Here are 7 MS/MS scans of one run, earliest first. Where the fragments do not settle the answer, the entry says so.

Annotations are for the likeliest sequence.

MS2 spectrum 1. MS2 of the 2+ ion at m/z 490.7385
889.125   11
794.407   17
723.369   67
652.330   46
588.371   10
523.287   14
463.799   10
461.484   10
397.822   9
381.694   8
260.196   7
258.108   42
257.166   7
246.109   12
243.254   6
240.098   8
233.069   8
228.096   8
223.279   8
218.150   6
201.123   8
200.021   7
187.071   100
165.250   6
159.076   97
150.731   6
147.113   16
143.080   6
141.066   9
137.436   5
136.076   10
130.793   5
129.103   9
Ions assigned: {"y_1 +K": 147.113, "y_2 +A": 218.150, "y_5 +AYA": 523.287, "y_6 +E": 652.330, "y_7 +A": 723.369, "y_8 +A": 794.407, "b_2 +DA": 187.071, "b_3 +A": 258.108, "y_1-H2O": 129.103, "y_2-NH3": 201.123, "b_3-H2O": 240.098, "a_2": 159.076, "int. AA": 143.080, "Y immonium": 136.076}
Potential peptides:
1. DAAAEAYAAK (0.99)
Bonds covered: 6 of 9
Species: Candidatus Thiodictyon

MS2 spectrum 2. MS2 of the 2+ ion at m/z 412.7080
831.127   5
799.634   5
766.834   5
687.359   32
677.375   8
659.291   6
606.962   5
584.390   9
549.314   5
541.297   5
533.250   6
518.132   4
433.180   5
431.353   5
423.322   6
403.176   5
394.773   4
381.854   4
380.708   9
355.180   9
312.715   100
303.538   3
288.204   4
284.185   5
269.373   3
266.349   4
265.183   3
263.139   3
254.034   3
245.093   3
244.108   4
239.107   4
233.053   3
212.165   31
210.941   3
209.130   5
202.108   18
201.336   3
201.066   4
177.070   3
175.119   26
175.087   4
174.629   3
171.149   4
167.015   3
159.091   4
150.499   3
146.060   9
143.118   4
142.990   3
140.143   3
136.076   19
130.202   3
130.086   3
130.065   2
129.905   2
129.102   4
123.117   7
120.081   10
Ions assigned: {"y_1 +R": 175.119, "y_2 +L": 288.204, "y_4 +NF": 549.314, "y_6 +GA": 677.375, "a_2": 177.070, "p-CH4SO^2+": 380.708, "F immonium": 120.081}
Potential peptides:
1. M(+15.99)GANFLR (0.90)
Bonds covered: 4 of 6
Species: Candidatus Thiodictyon

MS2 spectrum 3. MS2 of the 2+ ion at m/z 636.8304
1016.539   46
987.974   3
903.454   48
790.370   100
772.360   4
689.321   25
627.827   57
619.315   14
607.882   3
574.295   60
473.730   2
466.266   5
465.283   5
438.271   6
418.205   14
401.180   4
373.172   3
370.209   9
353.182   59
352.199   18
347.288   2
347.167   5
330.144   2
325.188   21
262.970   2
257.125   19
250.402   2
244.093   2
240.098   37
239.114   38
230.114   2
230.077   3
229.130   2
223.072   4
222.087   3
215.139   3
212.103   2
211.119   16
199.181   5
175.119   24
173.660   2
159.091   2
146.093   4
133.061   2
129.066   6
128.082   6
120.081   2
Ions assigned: {"y_1 +R": 175.119, "y_3 +GD": 347.167, "y_4 +A": 418.205, "y_6 +GV": 574.295, "y_7 +D": 689.321, "y_8 +T": 790.370, "y_9 +I": 903.454, "y_10 +L": 1016.539, "b_2 +QQ": 257.125, "b_3 +L": 370.209, "y_3-NH3": 330.144, "y_4-NH3": 401.180, "y_8-H2O": 772.360, "b_2-H2O": 239.114, "b_2-NH3": 240.098, "b_3-H2O": 352.199, "b_3-NH3": 353.182, "b_4-H2O": 465.283, "b_4-NH3": 466.266, "a_2": 229.130, "p-H2O^2+": 627.827, "int. AG": 129.066, "int. IT": 215.139, "int. AGD": 244.093, "int. TDGV": 373.172}
Potential peptides:
1. QQLITDGVAGDR (0.99)
Bonds covered: 8 of 11
Species: Candidatus Thiodictyon

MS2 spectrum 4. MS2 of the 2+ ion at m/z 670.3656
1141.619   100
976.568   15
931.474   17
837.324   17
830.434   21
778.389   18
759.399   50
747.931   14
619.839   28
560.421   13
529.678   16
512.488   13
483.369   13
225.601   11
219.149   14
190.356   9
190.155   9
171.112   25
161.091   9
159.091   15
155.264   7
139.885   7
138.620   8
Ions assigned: {"y_7": 759.399, "y_8 +A": 830.434, "y_9 +T": 931.474, "y_11 +PL": 1141.619, "y_12^2+ +P": 619.839, "a_2": 171.112}
Potential peptides:
1. TPPLTAPTDTAVR (0.90)
Bonds covered: 5 of 12
Species: Candidatus Thiodictyon

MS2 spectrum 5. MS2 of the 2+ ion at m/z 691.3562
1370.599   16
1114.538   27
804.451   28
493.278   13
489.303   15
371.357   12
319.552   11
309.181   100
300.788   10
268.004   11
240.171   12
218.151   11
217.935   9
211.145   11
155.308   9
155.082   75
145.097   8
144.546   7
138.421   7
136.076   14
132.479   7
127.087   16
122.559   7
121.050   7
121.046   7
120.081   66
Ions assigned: {"y_2 +AK": 218.151, "y_5 +SAL": 489.303, "y_8 +DTV": 804.451, "y_10 +YM(+15.99)": 1114.538, "b_2 +GP": 155.082, "a_2": 127.087, "a_3": 240.171, "Y immonium": 136.076}
Potential peptides:
1. GPIYM(+15.99)DTVSALAK (0.90)
Bonds covered: 5 of 12
Species: Candidatus Thiodictyon

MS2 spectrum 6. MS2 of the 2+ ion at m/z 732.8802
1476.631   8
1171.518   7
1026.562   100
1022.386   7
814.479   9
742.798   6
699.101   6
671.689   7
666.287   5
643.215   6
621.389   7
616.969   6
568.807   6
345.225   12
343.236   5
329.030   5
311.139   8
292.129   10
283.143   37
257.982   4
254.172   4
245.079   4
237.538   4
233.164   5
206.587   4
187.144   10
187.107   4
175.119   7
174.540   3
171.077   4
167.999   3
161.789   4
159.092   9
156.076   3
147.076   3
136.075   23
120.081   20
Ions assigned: {"y_1 +R": 175.119, "y_3 +GL": 345.225, "y_7": 814.479, "y_9 +PD": 1026.562, "b_2 +FY": 311.139, "y_10-H2O^2+": 568.807, "a_2": 283.143, "int. YQ": 292.129, "F immonium": 120.081, "Y immonium": 136.075}
Potential peptides:
1. FYQPDINIEGLR (0.90)
Bonds covered: 5 of 11
Species: Candidatus Thiodictyon

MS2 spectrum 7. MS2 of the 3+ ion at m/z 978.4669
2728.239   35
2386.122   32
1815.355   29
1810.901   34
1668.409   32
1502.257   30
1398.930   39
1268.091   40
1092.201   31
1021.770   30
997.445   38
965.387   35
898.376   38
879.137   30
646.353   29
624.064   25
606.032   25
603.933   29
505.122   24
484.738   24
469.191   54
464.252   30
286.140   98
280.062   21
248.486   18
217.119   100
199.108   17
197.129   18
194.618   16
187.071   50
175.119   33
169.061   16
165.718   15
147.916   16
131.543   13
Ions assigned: {"y_1 +R": 175.119, "y_7": 898.376, "y_8 +V": 997.445, "y_22^2+": 1268.091, "b_2 +EG": 187.071, "b_3 +V": 286.140, "b_2-H2O": 169.061}
Potential peptides:
1. EGVITVEEGTSLHNELEVVEGM(+15.99)QFDR (0.60)

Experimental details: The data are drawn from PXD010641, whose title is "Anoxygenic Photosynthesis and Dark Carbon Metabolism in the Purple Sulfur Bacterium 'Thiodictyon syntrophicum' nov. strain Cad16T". The origin of the sample is Candidatus Thiodictyon syntrophicum str. Cad16. Recorded for this sample: strain: Cad16T; genome: GCA_002813775.1; material: cells from in situ dialysis bag culture; medium: autotrophic Pfennig's medium II; setting: Lake Cadagno chemocline, in situ. The digesting enzyme was trypsin. Instrument: Q Exactive (fragmentation by HCD).